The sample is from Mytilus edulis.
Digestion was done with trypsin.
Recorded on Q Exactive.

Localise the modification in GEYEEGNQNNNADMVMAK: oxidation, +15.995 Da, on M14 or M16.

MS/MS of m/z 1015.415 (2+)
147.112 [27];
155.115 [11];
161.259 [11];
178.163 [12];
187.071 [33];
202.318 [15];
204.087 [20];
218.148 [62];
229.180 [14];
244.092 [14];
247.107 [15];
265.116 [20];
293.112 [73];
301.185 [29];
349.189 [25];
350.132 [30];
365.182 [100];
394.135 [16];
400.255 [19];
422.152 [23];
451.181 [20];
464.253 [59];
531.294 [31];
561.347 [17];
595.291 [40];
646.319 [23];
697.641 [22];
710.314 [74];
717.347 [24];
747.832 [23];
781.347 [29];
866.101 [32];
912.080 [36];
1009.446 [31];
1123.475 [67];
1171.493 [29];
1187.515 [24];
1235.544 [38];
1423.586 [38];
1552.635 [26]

Modification site M16, peptide GEYEEGNQNNNADMVM[+15.9949]AK. Take y(3) at 365.182 and y(4) at 464.253: this evidence fits M16 and not M14.

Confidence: 95%
What each peak is: y(1) at 147.112 | y(2) at 218.148 | y(3) at 365.182 | y(4) at 464.253 | y(5) at 595.291 | y(6) at 710.314 | y(7) at 781.347 | y(9) at 1009.446 | y(10) at 1123.475 | b(2) at 187.071 | b(3) at 350.132 | y(3)-CH4SO at 301.185 | y(4)-CH4SO at 400.255 | y(5)-CH4SO at 531.294 | y(6)-CH4SO at 646.319 | int EY-CO at 265.116 | int EY at 293.112 | int EYE at 422.152